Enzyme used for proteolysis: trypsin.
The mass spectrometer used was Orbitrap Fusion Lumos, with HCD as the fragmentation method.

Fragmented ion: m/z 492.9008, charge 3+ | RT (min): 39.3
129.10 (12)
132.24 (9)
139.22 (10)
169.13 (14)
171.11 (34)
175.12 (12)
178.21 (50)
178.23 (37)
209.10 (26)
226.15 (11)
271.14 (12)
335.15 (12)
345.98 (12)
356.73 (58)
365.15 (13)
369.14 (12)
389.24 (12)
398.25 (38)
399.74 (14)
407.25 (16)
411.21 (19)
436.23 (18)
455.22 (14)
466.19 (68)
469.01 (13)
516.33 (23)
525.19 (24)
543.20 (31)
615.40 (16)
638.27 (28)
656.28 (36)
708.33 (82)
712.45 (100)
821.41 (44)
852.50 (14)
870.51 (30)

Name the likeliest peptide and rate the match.
HAC(+57.02)SSIIK(+114.04)MC(+57.02)R - 0.99

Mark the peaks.
mz,ion
175.12,y1
209.10,b2
335.15,y2
369.14,b3
411.21,y5^2+
466.19,y3
525.19,b5-18
543.20,b5
638.27,b6-18
656.28,b6
708.33,y4
821.41,y5

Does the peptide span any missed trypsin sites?
Count: 0.

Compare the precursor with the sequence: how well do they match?
Error in ppm: +0.7 (calculated m/z 492.9005).